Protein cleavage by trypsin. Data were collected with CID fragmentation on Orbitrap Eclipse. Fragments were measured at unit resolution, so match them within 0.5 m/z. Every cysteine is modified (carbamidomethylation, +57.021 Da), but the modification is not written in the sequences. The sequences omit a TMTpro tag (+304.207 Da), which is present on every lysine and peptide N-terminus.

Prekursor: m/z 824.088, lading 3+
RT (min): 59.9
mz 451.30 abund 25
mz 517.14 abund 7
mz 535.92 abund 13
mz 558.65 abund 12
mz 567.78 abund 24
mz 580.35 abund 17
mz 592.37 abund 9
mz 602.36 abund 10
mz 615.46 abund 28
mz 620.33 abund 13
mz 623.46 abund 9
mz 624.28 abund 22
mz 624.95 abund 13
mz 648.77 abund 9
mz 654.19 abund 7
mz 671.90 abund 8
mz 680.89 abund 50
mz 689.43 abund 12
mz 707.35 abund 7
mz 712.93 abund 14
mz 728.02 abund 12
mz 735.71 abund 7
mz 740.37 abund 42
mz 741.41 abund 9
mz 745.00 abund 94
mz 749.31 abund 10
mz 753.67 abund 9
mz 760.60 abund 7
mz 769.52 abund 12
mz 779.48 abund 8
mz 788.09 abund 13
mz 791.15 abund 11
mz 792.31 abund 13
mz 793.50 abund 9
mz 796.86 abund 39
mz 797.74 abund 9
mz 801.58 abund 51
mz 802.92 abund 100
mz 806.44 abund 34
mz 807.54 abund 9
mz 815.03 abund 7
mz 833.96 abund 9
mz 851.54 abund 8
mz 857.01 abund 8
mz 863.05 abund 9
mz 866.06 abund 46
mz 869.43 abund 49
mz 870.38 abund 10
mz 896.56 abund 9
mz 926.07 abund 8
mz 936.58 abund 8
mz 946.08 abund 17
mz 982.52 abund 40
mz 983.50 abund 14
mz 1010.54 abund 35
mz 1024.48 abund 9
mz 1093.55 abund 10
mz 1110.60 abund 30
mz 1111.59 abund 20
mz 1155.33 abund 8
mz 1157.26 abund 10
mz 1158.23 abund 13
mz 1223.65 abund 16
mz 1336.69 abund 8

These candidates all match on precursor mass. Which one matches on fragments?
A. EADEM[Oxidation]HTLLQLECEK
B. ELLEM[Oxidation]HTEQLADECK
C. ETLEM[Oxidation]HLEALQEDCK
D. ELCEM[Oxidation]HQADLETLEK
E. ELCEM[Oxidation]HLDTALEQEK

Answer: A

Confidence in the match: near certain, 99%
Assigned peaks:
y1	451.30
b6^2+	517.14
b7^2+	567.78
y2	580.35
a3	592.37
b3-H2O	602.36
b8-H2O^2+	615.46
b3	620.33
b8^2+	624.28
b9-H2O^2+	671.90
b9^2+	680.89
y3	740.37
y3 isotope	741.41
b10^2+	745.00
b4	749.31
y10^2+	788.09
b11^2+	801.58
y4-H2O	851.54
b12-H2O^2+	857.01
b12^2+	866.06
y4	869.43
y4 isotope	870.38
y12^2+	926.07
b13^2+	946.08
y5	982.52
b14^2+	1010.54
y6-NH3	1093.55
y6	1110.60
y6 isotope	1111.59
y7	1223.65
y8	1336.69